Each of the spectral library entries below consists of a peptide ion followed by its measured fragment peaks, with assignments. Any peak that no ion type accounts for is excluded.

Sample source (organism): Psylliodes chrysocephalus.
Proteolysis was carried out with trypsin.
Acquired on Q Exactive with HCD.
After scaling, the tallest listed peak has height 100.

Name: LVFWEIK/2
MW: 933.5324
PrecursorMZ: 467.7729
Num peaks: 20
72.081 17 immonium V
86.097 86 immonium L/I
120.081 8 immonium F
129.102 3 y1-H2O
130.086 2 y1-NH3
147.113 5 y1
159.092 1 immonium W
185.165 100 a2
213.159 26 b2
260.196 15 y2
306.160 5 FW-CO internal
316.127 5 WE internal
334.155 12 FW internal
361.697 3 y5²⁺
371.228 8 y3-H2O
389.239 7 y3
463.198 19 FWE internal
575.319 11 y4
722.387 36 y5
821.456 6 y6
Confidence: almost certain

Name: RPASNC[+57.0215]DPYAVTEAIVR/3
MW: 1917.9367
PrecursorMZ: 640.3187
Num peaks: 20
136.076 27 immonium Y
175.119 19 y1
201.123 14 VT internal
294.181 20 y5²⁺
401.167 36 b7²⁺
449.695 55 b8²⁺
458.309 35 y4
526.270 15 b5
531.227 23 b9²⁺
566.745 31 b10²⁺
587.352 36 y5
688.399 96 y6
787.468 59 y7
801.331 100 b7
858.505 67 y8
898.380 14 b8
1021.564 19 y9
1061.445 18 b9
1118.625 20 y10
1132.479 27 b10
Confidence: almost certain